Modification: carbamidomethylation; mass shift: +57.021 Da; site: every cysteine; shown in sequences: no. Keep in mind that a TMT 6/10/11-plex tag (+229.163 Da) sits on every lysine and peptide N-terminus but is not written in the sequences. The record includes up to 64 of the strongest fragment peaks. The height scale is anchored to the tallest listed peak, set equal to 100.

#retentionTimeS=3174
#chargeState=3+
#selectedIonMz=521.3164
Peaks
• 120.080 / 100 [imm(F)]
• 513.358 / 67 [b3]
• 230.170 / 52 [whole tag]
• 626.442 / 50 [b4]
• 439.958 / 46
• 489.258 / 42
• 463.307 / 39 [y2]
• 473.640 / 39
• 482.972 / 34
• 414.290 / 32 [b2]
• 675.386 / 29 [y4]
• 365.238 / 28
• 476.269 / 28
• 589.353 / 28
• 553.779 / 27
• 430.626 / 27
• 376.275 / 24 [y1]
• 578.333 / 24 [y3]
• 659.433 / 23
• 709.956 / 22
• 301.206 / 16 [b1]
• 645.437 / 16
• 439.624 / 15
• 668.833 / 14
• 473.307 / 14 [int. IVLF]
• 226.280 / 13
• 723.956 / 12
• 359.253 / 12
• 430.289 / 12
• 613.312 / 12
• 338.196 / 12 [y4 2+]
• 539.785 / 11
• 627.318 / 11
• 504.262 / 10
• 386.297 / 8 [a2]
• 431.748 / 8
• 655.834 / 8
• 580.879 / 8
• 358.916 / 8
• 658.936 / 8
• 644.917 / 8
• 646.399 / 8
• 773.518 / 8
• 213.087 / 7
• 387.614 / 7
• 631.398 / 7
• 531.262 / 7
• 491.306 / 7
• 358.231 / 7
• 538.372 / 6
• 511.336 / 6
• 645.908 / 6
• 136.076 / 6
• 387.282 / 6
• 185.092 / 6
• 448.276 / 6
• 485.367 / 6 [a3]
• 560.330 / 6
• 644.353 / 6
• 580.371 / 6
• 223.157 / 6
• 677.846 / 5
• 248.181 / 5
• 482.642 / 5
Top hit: AIVLFNPDSK (confident, 99%)
PTMs: only the fixed ones | Calculated monoisotopic mass: 1560.9281 Da | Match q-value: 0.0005 | Protein match: Retinoic acid receptor RXR-alpha (RXRA, P19793) | Neutral mass: 1560.927 Da | Stretches of unproven order: F5-N6

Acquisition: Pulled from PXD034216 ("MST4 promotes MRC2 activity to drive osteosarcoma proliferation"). In terms of species, the sample is from Homo sapiens. The sample: strain: SaOS-2; material: osteosarcoma cells; tmt mix: MST4 overexpression and empty vector control, three replicates each. Digestion was done with trypsin. Tandem mass spectra were obtained on Orbitrap Fusion by means of HCD fragmentation.